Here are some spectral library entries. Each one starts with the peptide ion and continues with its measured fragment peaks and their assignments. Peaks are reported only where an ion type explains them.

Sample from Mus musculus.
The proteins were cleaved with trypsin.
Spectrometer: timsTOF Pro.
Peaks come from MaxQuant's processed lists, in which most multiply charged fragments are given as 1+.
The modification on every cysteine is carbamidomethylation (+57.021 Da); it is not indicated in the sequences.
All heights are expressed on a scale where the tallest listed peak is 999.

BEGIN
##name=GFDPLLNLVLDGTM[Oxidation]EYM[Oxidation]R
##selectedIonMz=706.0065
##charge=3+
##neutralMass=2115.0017
peak 320.123 / 378 b3; peak 322.153 / 155 y2; peak 341.215 / 87 LLN internal; peak 485.218 / 113 y3; peak 508.695 / 117 y8-H2O²⁺; peak 551.355 / 294 PLLNL internal; peak 614.259 / 533 y4; peak 623.775 / 152 y10²⁺;
peak 643.345 / 243 b6; peak 650.421 / 459 PLLNLV internal; peak 697.299 / 326 y5-CH4SO; peak 757.386 / 439 b7; peak 761.295 / 461 y5; peak 853.446 / 352 b8-NH3; peak 855.362 / 183 y7-CH4SO; peak 862.343 / 185 y6;
peak 870.472 / 348 b8; peak 901.355 / 108 y7-H2O; peak 919.362 / 614 y7; peak 969.538 / 127 b9; peak 970.390 / 335 y8-CH4SO; peak 1034.388 / 734 y8; peak 1058.501 / 177 prec²⁺; peak 1083.477 / 178 y9-CH4SO;
peak 1129.458 / 315 y9-H2O; peak 1147.470 / 999 y9; peak 1796.889 / 925 y15
END
Reliability: 99%